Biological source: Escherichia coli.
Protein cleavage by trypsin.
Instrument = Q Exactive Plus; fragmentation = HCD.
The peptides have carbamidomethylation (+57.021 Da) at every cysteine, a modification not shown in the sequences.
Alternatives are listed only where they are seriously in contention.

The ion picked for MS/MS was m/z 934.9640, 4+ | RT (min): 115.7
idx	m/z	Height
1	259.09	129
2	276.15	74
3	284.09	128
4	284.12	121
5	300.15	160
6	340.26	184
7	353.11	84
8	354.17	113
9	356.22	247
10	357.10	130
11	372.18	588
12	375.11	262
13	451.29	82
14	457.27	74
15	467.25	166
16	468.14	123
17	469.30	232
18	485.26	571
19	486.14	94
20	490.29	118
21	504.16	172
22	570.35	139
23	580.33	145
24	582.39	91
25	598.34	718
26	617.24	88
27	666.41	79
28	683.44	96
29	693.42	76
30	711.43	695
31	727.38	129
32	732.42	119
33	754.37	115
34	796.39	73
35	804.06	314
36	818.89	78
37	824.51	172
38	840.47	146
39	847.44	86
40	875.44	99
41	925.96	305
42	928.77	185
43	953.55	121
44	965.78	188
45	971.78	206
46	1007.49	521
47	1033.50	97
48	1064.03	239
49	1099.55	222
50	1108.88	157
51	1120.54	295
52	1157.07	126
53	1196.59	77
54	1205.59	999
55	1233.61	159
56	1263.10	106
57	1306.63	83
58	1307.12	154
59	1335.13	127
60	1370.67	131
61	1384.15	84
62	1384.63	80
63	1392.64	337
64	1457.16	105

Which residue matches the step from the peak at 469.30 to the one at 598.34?
A difference of 129.04 is observed; it matches glutamate (E), residue mass 129.04.

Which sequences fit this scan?
1. LIIEELLEDGSDPDALYTIEHHLSADDLETLEK, 99%

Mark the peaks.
{"259.09": "int EE", "276.15": "y2+", "284.12": "int PDA", "300.15": "int DAL", "340.26": "b3+", "354.17": "int IEE-H2O", "356.22": "int IIE", "372.18": "int IEE", "375.11": "int DGSD", "451.29": "b4-H2O+", "457.27": "int LETL", "469.30": "b4+", "485.26": "int IIEE", "490.29": "y4+", "570.35": "a5+", "580.33": "b5-H2O+", "598.34": "b5+", "683.44": "a6+", "693.42": "b6-H2O+", "711.43": "b6+", "732.42": "y6+", "754.37": "y13++", "804.06": "y21+++", "818.89": "y14++", "824.51": "b7+", "847.44": "y7+", "875.44": "y15++", "925.96": "y16++", "928.77": "y25+++", "953.55": "b8+", "971.78": "y26+++", "1007.49": "y17++", "1033.50": "y9+", "1064.03": "y18++", "1099.55": "y19++", "1120.54": "y10+", "1157.07": "y20++", "1196.59": "y21-H2O++", "1205.59": "y21++", "1233.61": "y11+", "1263.10": "y22++", "1306.63": "y23++", "1307.12": "y23++ isotope", "1335.13": "y24++", "1370.67": "y12+", "1392.64": "y25++", "1457.16": "y26++"}

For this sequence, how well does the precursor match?
+0.4 ppm, based on a calculated m/z of 934.9636.

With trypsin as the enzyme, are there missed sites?
Zero missed sites.

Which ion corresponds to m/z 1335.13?
Peak at m/z 1335.13, assigned y24++: the last 24 residues (GSDPDALYTIEHHLSADDLETLEK), charge 2+.